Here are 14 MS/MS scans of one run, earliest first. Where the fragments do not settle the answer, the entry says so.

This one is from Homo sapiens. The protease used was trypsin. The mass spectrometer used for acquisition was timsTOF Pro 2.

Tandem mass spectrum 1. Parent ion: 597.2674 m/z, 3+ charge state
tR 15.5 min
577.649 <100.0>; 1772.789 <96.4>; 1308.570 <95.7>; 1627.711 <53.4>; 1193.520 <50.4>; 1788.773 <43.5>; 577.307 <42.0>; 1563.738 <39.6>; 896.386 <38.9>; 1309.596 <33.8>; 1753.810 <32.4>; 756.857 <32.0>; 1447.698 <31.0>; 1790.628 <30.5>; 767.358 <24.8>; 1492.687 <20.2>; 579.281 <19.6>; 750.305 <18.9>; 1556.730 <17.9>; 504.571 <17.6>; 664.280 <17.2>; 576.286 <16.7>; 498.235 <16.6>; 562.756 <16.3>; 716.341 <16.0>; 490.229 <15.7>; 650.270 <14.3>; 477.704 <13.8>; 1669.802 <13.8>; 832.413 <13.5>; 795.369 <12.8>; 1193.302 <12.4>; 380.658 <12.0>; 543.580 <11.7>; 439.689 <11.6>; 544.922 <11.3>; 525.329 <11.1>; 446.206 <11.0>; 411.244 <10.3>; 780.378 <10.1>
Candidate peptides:
1. YDGKW[Oxidation]EVEEM[Oxidation]KESK - 35%
2. another sequence or form - 65%
Ions assigned: y(7)-H2O++ at 439.69, b(4)-H2O+ at 446.21, y(8)++ at 498.24, y(12)+++ at 504.57, y(9)++ at 562.76, b(10)++ at 650.27, y(6)+ at 767.36, y(7)+ at 896.39, y(10)-H2O+ at 1308.57, y(12)-CH4SO+ at 1447.70

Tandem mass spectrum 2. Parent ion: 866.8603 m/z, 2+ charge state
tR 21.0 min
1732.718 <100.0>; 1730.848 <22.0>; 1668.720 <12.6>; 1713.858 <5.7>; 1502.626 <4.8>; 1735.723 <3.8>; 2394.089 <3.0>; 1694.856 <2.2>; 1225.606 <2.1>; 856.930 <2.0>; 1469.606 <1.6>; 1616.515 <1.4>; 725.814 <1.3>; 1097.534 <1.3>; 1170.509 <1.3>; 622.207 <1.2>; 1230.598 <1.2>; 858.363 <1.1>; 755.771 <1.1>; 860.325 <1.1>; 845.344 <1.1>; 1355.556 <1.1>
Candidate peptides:
1. TEM[Oxidation]EDLM[Dioxidation]SSKDDVGK - 30%
2. another sequence or form - 70%
Ions assigned: b(5)+ at 622.21, p-NH3++ at 858.36, y(13)+ at 1502.63, p+ at 1732.72

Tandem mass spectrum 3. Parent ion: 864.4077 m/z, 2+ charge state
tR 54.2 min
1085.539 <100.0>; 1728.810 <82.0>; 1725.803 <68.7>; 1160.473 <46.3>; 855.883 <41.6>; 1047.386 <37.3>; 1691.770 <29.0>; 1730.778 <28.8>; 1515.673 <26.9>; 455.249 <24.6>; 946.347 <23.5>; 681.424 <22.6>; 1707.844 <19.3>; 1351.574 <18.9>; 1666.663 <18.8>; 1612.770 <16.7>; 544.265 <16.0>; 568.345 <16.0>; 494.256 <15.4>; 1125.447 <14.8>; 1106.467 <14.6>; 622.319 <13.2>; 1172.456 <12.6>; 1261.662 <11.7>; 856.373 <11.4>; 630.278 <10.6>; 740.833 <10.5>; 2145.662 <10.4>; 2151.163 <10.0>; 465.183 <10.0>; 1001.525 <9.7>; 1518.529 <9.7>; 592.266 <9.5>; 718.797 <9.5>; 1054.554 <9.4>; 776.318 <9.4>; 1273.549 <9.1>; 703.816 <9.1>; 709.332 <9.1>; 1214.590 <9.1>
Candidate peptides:
1. VINQILTEM[Dioxidation]DGM[Oxidation]STK - 40%
2. another sequence or form - 60%
Ions assigned: b(5)+ at 568.35, b(6)+ at 681.42, p-NH3++ at 855.88, y(8)+ at 946.35, y(9)+ at 1047.39, y(10)+ at 1160.47, y(11)+ at 1273.55, y(13)+ at 1515.67

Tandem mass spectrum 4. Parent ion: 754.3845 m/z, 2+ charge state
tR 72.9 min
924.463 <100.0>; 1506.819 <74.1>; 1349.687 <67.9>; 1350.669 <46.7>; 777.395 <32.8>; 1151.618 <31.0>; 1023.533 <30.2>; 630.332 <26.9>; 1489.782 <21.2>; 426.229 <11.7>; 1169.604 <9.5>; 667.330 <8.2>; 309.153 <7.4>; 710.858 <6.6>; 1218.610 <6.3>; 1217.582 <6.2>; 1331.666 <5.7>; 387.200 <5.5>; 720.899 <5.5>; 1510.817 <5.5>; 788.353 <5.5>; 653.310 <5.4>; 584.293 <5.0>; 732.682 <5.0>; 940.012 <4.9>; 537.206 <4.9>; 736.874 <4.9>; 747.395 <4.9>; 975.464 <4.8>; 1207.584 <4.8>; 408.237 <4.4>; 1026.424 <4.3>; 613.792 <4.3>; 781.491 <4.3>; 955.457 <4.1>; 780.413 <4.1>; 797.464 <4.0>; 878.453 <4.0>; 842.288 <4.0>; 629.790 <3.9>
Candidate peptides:
1. ASPTQVFFNGANVR - 90%
Calculated mass: 1506.7579 Da
Matched intensity: 46%
Protein: ATP synthase F(1) complex subunit delta, mitochondrial (ATP5F1D, P30049)
Specificity: one end was not made by the enzyme
Ions assigned: b(6)+ at 584.29, y(6)+ at 630.33, y(7)+ at 777.40, b(8)+ at 878.45, y(8)+ at 924.46, b(9)-NH3+ at 975.46, y(9)+ at 1023.53, y(12)-H2O+ at 1331.67, y(12)+ at 1349.69

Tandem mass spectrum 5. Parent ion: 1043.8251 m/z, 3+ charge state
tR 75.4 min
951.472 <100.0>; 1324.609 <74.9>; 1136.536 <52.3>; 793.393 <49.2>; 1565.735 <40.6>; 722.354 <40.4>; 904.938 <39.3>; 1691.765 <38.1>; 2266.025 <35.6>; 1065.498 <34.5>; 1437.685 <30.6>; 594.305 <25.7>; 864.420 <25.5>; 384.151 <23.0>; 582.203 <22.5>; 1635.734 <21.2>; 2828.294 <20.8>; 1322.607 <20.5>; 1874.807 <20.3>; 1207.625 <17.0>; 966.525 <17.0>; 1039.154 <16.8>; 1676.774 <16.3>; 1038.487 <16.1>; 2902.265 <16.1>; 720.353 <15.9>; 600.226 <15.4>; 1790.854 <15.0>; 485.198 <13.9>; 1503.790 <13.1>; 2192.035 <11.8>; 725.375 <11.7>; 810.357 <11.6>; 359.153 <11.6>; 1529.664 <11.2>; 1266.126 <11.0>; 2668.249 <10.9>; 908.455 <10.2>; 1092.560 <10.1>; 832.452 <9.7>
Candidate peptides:
1. QSGQTD[Dehydrated]PLQKEELQSGVDAANSAAQQYQR - 10%
2. QSGQTDPLQKEE[Dehydrated]LQSGVDAANSAAQQYQR - 10%
3. QSGQTDPLQKE[Dehydrated]ELQSGVDAANSAAQQYQR - 10%
4. QSGQTDPLQKEELQS[Dehydrated]GVDAANSAAQQYQR - 5%
5. another sequence or form - 65%
Same sequence; the site is what is uncertain.
Ions assigned (first sequence): int. SGVD at 359.15, b(4)-NH3+ at 384.15, b(5)-NH3+ at 485.20, y(4)+ at 594.31, y(5)+ at 722.35, y(6)+ at 793.39, y(7)+ at 864.42, y(8)+ at 951.47, y(9)+ at 1065.50, y(10)+ at 1136.54, y(23)++ at 1266.13, y(12)+ at 1322.61, y(15)+ at 1565.74, y(16)-NH3+ at 1676.77, b(16)-NH3+ at 1691.77, b(17)-NH3+ at 1790.85, b(22)+ at 2266.03

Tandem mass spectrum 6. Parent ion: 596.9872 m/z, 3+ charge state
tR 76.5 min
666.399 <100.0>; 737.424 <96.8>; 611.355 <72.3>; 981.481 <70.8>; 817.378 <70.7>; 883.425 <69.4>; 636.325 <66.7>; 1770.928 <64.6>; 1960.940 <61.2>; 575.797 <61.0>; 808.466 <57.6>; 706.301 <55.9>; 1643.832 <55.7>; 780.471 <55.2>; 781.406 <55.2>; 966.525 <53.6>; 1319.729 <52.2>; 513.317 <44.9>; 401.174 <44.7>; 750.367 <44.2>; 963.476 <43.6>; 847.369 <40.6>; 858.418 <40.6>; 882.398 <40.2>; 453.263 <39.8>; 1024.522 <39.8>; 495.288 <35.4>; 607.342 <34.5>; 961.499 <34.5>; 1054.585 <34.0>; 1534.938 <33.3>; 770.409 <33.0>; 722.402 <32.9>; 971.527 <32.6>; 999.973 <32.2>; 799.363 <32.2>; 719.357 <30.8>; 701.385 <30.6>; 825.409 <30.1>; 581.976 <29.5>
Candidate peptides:
1. KGVNLPGAAVDLPAVSEK + an aluminium ion in place of three protons (+23.958 Da) (site open) - 40%
2. another sequence or form - 60%
Ions assigned: b(5)-NH3+ at 495.29, b(7)+ at 666.40, b(8)+ at 737.42, y(7)-NH3+ at 750.37, a(9)+ at 780.47, b(9)+ at 808.47, y(8)+ at 882.40, y(9)-H2O+ at 963.48, y(9)+ at 981.48, y(17)-NH3+ at 1643.83

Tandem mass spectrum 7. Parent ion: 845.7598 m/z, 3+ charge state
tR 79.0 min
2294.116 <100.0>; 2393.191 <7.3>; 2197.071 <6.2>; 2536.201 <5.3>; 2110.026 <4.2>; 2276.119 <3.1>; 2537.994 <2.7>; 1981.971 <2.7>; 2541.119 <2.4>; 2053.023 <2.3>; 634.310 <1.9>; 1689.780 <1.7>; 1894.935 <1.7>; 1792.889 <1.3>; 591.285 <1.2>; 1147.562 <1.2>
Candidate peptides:
1. AAVPSGASTGIYEALELRDN[Deamidated]DKTR - 40%
2. another sequence or form - 60%
Ions assigned: y(5)+ at 634.31, y(9)+ at 1147.56, y(16)+ at 1894.94, y(17)+ at 1981.97, y(18)+ at 2053.02, y(19)+ at 2110.03, y(20)+ at 2197.07, y(21)-H2O+ at 2276.12, y(21)+ at 2294.12, y(22)+ at 2393.19

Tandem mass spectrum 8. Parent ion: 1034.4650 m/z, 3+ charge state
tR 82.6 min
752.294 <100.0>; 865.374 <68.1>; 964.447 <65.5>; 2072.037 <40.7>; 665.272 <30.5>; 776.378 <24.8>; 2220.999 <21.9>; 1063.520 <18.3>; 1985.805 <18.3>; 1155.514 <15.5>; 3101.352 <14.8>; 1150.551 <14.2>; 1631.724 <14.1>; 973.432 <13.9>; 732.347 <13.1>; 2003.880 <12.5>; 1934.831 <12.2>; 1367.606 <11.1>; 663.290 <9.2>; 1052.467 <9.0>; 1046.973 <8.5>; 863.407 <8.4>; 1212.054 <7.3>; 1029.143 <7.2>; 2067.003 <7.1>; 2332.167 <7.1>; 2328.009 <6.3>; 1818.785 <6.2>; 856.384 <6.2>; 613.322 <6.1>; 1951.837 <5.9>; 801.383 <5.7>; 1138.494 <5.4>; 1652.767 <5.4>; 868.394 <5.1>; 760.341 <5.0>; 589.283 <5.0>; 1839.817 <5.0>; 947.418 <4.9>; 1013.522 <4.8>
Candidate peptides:
1. MFFDAELSQ[Ammonia-loss]MQTHVSDTSVVLSM[Oxidation]DNNR - 15%
2. MFFDAELSQMQ[Ammonia-loss]THVSDTSVVLSM[Oxidation]DNNR - 15%
3. another sequence or form - 70%
Same sequence; the site is what is uncertain.
Ions assigned (first sequence): y(5)+ at 665.27, y(6)+ at 752.29, y(7)-CH4SO+ at 801.38, y(7)+ at 865.37, y(8)-NH3+ at 947.42, y(8)+ at 964.45, y(9)+ at 1063.52, y(10)+ at 1150.55, b(17)-NH3+ at 1934.83, b(17)+ at 1951.84, p+ at 3101.35

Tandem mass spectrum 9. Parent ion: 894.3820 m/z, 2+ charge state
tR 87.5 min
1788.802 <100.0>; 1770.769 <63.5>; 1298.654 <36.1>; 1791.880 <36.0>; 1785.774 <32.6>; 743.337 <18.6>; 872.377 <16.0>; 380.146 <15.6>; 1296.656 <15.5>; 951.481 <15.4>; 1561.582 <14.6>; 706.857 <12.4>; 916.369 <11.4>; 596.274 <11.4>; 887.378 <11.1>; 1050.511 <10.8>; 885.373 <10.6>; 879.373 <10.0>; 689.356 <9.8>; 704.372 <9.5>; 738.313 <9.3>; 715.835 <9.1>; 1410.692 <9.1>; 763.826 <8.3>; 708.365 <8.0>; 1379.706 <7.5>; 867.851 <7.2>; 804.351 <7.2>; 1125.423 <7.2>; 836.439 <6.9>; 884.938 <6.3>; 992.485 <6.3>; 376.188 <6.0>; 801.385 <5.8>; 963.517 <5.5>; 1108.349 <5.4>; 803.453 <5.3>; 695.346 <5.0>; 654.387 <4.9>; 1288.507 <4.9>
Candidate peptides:
1. LISWYDNEFGYSNR with an aluminium ion in place of three protons (+23.958 Da) (unlocalised) - 40%
2. another sequence or form - 60%
Ions assigned: y(3)+ at 376.19, y(5)+ at 596.27, y(6)+ at 743.34, y(7)+ at 872.38, p-H2O++ at 885.37, b(7)+ at 916.37, y(9)+ at 1125.42, y(12)+ at 1561.58

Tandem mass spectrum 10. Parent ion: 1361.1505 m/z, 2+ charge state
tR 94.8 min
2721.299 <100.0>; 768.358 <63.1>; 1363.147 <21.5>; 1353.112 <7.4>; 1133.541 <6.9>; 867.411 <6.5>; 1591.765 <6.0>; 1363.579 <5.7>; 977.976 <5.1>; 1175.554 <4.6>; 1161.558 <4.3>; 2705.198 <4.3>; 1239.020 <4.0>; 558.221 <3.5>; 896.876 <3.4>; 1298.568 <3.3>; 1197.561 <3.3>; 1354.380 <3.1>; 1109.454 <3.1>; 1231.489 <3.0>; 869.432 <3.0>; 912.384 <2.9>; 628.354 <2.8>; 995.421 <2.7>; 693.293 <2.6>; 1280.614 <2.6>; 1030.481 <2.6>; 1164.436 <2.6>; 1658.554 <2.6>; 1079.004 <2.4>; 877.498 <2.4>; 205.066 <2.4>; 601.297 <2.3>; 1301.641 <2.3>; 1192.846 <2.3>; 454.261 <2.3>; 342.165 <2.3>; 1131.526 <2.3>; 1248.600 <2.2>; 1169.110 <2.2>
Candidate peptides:
1. AEVSIQNNKDGTYAVTYVPLTAGM[Oxidation]Y - 90%
Calculated mass: 2720.3003 Da
Matched intensity: 58%
Protein: Filamin-B (FLNB, O75369)
Specificity: one end was not made by the enzyme
Ions assigned: y(5)+ at 558.22, y(7)+ at 768.36, y(8)+ at 867.41, y(9)+ at 1030.48, y(10)+ at 1131.53, y(12)+ at 1301.64, p+ at 2721.30

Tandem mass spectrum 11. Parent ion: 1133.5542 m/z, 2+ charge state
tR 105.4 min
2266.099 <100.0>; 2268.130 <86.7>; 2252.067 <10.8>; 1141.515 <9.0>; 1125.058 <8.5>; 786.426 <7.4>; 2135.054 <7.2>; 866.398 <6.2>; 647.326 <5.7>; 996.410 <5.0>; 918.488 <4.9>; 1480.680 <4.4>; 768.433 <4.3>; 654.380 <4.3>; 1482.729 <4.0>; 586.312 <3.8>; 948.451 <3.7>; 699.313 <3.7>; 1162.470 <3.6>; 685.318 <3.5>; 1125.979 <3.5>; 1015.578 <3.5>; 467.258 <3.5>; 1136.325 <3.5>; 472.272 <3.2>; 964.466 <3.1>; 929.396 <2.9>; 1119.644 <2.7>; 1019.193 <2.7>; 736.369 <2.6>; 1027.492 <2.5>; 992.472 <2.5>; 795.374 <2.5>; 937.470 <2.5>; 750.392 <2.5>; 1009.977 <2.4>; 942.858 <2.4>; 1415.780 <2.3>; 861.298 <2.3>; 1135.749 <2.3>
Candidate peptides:
1. IVASTLSNPELFEEW[Dioxidation]TGNVK - 25%
2. another sequence or form - 75%
Ions assigned: b(5)+ at 472.27, b(7)-H2O+ at 654.38, y(6)+ at 736.37, b(8)-H2O+ at 768.43, b(8)+ at 786.43, y(16)++ at 948.45, y(18)++ at 1027.49, p-NH3++ at 1125.06, y(9)+ at 1141.52, y(12)+ at 1480.68, y(19)-H2O+ at 2135.05

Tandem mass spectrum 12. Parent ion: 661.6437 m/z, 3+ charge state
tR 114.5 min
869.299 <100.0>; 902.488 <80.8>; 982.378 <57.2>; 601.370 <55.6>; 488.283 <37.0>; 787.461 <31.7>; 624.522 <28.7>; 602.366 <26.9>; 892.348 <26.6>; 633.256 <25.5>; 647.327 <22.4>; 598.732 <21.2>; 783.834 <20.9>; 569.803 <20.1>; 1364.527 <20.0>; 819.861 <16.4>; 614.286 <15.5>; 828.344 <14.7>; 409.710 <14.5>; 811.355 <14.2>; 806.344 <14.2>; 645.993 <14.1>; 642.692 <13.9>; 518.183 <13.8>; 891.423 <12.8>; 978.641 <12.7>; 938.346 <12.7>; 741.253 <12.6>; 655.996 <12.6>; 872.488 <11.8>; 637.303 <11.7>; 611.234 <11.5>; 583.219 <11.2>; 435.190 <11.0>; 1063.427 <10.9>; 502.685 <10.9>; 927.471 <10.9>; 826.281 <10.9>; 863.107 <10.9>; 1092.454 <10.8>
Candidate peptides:
1. GHYTEGAELVDSVLDVVR with an aluminium ion in place of three protons (+23.958 Da) (unlocalised) - 40%
2. another sequence or form - 60%
Ions assigned: y(4)+ at 488.28, b(11)++ at 598.73, y(5)+ at 601.37, b(12)-H2O++ at 633.26, y(7)+ at 787.46, b(8)+ at 869.30, y(8)+ at 902.49, b(9)+ at 982.38, b(10)-H2O+ at 1063.43

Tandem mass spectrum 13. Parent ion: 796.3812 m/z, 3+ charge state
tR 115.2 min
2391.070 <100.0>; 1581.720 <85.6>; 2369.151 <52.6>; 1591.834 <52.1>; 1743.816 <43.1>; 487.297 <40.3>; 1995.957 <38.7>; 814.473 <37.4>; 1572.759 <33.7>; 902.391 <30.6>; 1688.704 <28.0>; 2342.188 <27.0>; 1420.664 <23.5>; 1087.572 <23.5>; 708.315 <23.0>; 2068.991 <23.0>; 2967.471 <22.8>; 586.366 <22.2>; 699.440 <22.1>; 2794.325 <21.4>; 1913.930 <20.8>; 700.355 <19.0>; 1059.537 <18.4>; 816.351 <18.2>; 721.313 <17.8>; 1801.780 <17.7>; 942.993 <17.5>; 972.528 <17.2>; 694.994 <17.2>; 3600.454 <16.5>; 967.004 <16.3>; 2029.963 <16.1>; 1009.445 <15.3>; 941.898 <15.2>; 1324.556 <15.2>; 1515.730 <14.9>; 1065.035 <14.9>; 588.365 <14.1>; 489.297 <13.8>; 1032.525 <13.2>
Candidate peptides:
1. M[Oxidation]LPTIIADNAGYDSADLVAQLR with an aluminium ion in place of three protons (+23.958 Da) (unlocalised) - 25%
2. MLP[Oxidation]TIIADNAGYDSADLVAQLR and an aluminium ion in place of three protons (+23.958 Da), position not fixed by the fragments - 10%
3. another sequence or form - 65%
Same sequence; the site is what is uncertain.
Ions assigned (first sequence): y(4)+ at 487.30, y(5)+ at 586.37, y(6)+ at 699.44, y(7)+ at 814.47, y(15)++ at 816.35, y(9)+ at 972.53, b(9)+ at 1009.45, y(10)+ at 1087.57, b(16)+ at 1688.70, b(17)+ at 1801.78, y(19)+ at 2029.96

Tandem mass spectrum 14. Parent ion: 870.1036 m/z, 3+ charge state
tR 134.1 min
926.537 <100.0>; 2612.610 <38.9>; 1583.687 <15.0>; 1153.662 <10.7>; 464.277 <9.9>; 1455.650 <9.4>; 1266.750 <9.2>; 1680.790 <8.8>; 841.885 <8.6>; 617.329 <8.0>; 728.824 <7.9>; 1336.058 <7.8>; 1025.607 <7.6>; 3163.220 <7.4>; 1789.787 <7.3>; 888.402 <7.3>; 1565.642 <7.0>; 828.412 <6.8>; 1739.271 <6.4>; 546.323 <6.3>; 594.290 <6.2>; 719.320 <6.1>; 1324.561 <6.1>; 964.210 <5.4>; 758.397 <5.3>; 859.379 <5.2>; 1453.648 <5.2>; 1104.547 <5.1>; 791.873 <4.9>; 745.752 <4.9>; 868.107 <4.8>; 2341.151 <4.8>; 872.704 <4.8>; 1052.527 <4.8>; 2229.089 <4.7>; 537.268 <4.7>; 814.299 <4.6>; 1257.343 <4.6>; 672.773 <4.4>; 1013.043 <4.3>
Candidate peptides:
1. TSIEDQDELSSLLQVPLVAGTVNR and an aluminium ion in place of three protons (+23.958 Da), position not fixed by the fragments - 40%
2. another sequence or form - 60%
Ions assigned: y(6)+ at 617.33, y(9)+ at 926.54, y(10)+ at 1025.61, y(11)+ at 1153.66, y(12)+ at 1266.75, b(12)-H2O+ at 1324.56, b(13)+ at 1455.65, b(14)+ at 1583.69